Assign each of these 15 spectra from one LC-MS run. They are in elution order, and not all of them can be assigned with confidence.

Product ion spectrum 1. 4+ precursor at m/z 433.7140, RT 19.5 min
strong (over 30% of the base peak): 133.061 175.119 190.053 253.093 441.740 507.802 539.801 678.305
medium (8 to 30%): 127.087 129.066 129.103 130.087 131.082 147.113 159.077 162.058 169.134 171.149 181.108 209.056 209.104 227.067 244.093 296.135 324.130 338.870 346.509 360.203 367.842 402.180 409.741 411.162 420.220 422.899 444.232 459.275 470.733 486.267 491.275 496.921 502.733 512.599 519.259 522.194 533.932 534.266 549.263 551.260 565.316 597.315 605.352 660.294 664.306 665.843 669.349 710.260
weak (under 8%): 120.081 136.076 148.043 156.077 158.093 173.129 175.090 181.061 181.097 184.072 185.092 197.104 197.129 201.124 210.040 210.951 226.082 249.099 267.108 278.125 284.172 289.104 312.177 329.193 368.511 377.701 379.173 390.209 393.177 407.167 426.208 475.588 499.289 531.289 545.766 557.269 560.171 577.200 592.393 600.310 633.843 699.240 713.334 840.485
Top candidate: DQSAHDPVGRPIM[Oxidation]HR (confidence 0.99)
PTMs: oxidation on M13; Chemical formula: C71H114N26O23S; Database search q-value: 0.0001; Protein's organism: Sparus aurata
Identified fragments: 507.802 y(9)-64(2+) | 539.801 y(9)(2+) | 175.119 y(1) | 441.740 y(7)(2+) | 409.741 y(7)-64(2+) | 597.315 y(10)(2+) | 411.162 int(SAHD) | 522.194 b(5)-17 | 605.352 y(5)-64 | 244.093 b(2) | 444.232 y(11)(3+) | 565.316 y(10)-64(2+) | 227.067 b(2)-17 | 491.275 y(8)(2+) | 296.135 int(SAH) | 360.203 y(9)(3+) | 496.921 y(13)(3+) | 669.349 y(5) | 665.843 y(11)(2+) | 324.130 int(AHD) | 459.275 y(8)-64(2+) | 278.125 int(SAH-18) | 531.289 y(9)-17(2+) | 633.843 y(11)-64(2+) | 226.082 b(2)-18 | 312.177 y(2) | 158.093 y(1)-17

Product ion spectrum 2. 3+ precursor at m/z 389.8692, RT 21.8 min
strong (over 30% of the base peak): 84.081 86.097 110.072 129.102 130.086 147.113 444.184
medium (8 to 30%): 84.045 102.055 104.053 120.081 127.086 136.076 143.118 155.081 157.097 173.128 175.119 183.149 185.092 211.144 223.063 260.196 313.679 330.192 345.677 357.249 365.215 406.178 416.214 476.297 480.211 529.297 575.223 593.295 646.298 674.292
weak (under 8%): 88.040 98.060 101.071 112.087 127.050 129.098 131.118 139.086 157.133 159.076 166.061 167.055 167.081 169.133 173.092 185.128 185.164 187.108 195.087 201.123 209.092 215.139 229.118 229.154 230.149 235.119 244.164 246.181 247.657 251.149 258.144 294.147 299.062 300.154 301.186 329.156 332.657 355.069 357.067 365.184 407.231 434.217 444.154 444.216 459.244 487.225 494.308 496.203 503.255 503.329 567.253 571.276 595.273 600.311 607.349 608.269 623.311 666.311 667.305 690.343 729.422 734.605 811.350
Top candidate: RGDDMVHPLK (confidence 0.99)
PTMs: none; Chemical formula: C49H82N16O15S; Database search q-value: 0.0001; Protein's organism: Sparus aurata
Identified fragments: 110.072 imm. H | 86.097 imm. L/I | 84.081 imm. K-17 | 129.102 y(1)-18 | 444.184 b(4) | 147.113 y(1) | 130.086 y(1)-17 | 646.298 a(6) | 674.292 b(6) | 357.249 y(3) | 104.053 imm. M | 575.223 b(5) | 406.178 b(7)(2+) | 260.196 y(2) | 476.297 y(4)-18 | 88.040 imm. D | 329.156 b(3) | 494.308 y(4) | 247.657 y(4)(2+) | 811.350 b(7) | 112.087 imm. R-17

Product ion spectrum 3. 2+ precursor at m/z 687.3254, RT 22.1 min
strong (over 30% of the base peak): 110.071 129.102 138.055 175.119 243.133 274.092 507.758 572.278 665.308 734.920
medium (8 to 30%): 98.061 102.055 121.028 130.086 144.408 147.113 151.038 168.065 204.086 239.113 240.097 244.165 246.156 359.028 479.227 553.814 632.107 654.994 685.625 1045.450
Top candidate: not identified

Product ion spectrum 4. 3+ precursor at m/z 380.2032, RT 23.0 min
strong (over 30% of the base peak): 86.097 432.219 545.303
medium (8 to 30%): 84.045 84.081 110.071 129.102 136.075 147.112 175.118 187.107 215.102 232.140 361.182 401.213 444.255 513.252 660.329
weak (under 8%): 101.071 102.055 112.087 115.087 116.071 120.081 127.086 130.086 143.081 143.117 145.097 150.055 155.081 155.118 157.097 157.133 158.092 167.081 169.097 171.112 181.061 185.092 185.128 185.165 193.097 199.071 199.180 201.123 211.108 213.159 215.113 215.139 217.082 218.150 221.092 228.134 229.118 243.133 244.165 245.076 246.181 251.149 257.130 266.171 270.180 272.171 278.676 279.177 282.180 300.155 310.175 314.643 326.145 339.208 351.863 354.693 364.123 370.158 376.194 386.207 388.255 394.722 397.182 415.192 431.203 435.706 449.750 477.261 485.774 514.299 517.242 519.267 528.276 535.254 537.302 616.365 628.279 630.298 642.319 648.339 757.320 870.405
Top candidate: not identified

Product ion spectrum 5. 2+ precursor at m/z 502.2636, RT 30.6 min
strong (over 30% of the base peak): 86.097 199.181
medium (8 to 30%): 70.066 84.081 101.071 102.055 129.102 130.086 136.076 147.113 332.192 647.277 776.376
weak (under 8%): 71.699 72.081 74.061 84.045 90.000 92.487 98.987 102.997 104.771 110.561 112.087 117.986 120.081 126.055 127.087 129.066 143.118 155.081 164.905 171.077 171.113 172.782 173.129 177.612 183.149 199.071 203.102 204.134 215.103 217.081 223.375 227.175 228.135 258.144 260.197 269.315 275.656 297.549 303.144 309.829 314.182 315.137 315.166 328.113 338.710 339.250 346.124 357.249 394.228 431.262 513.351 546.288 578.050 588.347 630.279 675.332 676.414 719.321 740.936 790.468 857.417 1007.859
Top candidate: [Gln->pyro-Glu]-QSEYRPIK (confidence 0.99)
PTMs: cyclisation to pyroglutamate on the N-terminus; Chemical formula: C45H70N12O14; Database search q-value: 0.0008; Protein's organism: Sparus aurata
Identified fragments: 86.097 imm. L/I | 84.081 imm. K-17 | 129.102 y(1)-18 | 130.086 y(1)-17 | 147.113 y(1) | 136.076 imm. Y | 70.066 imm. P | 102.055 imm. E | 101.071 imm. Q | 647.277 b(5) | 84.045 a(1) | 513.351 y(4) | 260.197 y(2) | 328.113 b(3) | 171.077 a(2) | 394.228 y(6)-18(2+) | 357.249 y(3) | 338.710 y(5)(2+) | 676.414 y(5) | 857.417 b(7) | 112.087 imm. R-17 | 315.137 b(5)-18(2+) | 199.071 b(2) | 217.081 int(SE)
Likely also present: LITEDVQGK (2+, m/z 501.78): 204.134 y(2) | 227.175 b(2) | 332.192 y(3) | 431.262 y(4) | 546.288 y(5) | 675.332 y(6) | 776.376 y(7)

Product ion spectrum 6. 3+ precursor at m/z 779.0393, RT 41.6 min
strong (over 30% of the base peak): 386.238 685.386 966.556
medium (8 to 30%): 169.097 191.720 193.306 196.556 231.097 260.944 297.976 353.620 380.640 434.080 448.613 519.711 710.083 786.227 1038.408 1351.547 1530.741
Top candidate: AQEEEHGGEATETPAIPTTPAAK (confidence 0.60)
Identified fragments: 685.386 y(7) | 386.238 y(4) | 966.556 y(10) | 169.097 int(PA) | 1038.408 b(10) | 519.711 b(10)(2+) | 1351.547 b(13)-18 | 231.097 int(TE)

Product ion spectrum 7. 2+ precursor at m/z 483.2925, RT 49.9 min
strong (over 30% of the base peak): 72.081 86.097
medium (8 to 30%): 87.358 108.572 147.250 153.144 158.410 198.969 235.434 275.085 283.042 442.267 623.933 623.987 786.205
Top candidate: GKPIQTPPK (confidence 0.60)
Identified fragments: 86.097 imm. L/I | 442.267 y(4)

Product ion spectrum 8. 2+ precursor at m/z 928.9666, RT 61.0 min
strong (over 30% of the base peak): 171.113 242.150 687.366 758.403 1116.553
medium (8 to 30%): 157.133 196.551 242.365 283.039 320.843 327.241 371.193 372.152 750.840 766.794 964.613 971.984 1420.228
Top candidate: AVAIEEQGDSVAPGGTLDK (confidence 0.90)
PTMs: none; Chemical formula: C78H129N21O31; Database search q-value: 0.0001; Protein's organism: Sparus aurata
Identified fragments: 687.366 y(7) | 242.150 b(3) | 171.113 b(2) | 758.403 y(8) | 1116.553 y(12)

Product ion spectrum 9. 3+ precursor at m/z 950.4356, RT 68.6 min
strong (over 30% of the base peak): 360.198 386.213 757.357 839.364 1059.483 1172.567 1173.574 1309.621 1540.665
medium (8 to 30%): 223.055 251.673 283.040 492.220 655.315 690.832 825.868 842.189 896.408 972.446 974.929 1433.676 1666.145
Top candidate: GRYDDDSSFAQLNAHLSSQPGGADANR (confidence 0.90)
PTMs: none; Chemical formula: C117H177N39O45; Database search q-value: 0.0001; Protein's organism: Sparus aurata
Identified fragments: 757.357 y(8) | 1059.483 y(11) | 1540.665 b(14) | 360.198 y(3) | 1173.574 y(12) iso1 | 839.364 b(15)(2+) | 1309.621 y(13) | 1172.567 y(12) | 492.220 b(4) | 972.446 y(10) | 690.832 y(14)(2+) | 655.315 y(13)(2+)

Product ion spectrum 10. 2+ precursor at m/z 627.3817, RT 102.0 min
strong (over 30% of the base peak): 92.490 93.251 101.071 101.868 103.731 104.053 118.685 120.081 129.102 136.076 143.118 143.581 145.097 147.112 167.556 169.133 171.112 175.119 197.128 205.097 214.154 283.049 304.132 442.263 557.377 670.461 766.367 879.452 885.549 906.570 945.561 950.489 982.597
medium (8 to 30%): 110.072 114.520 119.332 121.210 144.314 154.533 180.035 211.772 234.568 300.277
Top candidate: no confident match

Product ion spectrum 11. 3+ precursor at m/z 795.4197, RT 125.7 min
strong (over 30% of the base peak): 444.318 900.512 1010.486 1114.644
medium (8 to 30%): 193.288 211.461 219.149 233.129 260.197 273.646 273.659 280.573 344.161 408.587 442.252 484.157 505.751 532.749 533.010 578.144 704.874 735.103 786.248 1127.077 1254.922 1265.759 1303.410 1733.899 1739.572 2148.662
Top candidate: VFTHPQWNPYTINNDIALIK (confidence 0.90)
PTMs: none; Chemical formula: C112H166N28O30; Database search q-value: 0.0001
Identified fragments: 1010.486 b(8) | 1114.644 y(10) | 900.512 y(8) | 444.318 y(4) | 260.197 y(2) | 219.149 a(2) | 505.751 b(8)(2+) | 442.252 y(8)-17(2+)

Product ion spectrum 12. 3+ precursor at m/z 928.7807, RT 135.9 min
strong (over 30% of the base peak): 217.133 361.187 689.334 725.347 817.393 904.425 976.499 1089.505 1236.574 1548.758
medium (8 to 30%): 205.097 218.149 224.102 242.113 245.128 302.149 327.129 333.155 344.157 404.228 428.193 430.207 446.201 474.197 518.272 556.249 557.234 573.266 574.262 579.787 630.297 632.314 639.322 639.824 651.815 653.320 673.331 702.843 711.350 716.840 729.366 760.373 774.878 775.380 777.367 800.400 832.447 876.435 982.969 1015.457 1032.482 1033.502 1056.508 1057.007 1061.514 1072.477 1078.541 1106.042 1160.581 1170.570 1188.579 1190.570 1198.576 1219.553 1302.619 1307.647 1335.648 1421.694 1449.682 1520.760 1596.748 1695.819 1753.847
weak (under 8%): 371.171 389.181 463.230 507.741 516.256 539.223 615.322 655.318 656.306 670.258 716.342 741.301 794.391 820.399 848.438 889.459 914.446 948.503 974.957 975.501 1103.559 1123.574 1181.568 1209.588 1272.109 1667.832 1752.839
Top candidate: unidentified

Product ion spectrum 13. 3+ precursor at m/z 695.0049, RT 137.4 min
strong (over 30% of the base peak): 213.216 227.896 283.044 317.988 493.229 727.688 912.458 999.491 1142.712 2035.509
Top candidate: VTYEVTDYISGGGFSNVFK (confidence 0.60)
Identified fragments: 999.491 y(10) | 493.229 b(4) | 912.458 y(9)

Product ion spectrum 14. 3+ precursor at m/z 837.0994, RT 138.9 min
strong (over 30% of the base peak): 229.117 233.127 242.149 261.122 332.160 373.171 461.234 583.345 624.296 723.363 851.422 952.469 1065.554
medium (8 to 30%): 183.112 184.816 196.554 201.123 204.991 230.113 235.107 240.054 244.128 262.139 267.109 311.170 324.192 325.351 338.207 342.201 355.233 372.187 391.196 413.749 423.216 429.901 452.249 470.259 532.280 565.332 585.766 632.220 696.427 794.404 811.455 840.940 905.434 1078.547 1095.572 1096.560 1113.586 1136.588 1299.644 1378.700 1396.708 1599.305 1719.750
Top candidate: EVLQLIDNTSPYALTGAVYAQDK (confidence 0.99)
PTMs: none; Chemical formula: C112H177N27O38; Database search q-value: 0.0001; Protein's organism: Sparus aurata
Identified fragments: 851.422 y(8) | 952.469 y(9) | 624.296 y(5) | 233.127 int(PY-28) | 583.345 b(5) | 332.160 int(PYA) | 461.234 y(4) | 723.363 y(6) | 261.122 int(PY) | 1065.554 y(10) | 242.149 int(LQ) | 229.117 b(2) | 373.171 y(3)-17 | 201.123 a(2) | 262.139 y(2) | 452.249 b(4)-18 | 1136.588 y(11) | 1396.708 y(13) | 794.404 y(7) | 565.332 b(5)-18 | 470.259 b(4) | 342.201 b(3) | 324.192 b(3)-18 | 355.233 int(LQL) | 1299.644 y(12) | 372.187 y(3)-18 | 696.427 b(6) | 1378.700 y(13)-18 | 1095.572 b(10)-18 | 230.113 int(TGA) | 391.196 int(GAVY) | 811.455 b(7) | 244.128 y(2)-18 | 235.107 int(YA)

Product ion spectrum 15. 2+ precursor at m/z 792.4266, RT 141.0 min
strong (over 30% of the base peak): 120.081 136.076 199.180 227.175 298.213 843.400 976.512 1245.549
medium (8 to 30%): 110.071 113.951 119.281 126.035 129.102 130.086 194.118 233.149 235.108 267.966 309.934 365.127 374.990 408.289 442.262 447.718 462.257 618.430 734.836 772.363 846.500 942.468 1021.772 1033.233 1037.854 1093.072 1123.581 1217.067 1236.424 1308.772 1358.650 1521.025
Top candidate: LLAYFWNTLSVEK (confidence 0.90)
PTMs: none; Chemical formula: C77H114N16O20; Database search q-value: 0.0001; Protein's organism: Sparus aurata
Identified fragments: 199.180 a(2) | 227.175 b(2) | 976.512 y(8) | 136.076 imm. Y | 120.081 imm. F | 298.213 b(3) | 1123.581 y(9) | 462.257 y(4) | 130.086 y(1)-17 | 129.102 y(1)-18

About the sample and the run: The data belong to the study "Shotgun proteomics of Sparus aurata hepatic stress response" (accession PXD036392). This one is from Sparus aurata. Experimental condition: material: liver; trial: overcrowding; time: 54 days. The digesting enzyme was trypsin. The experiment used Q Exactive as its mass spectrometer.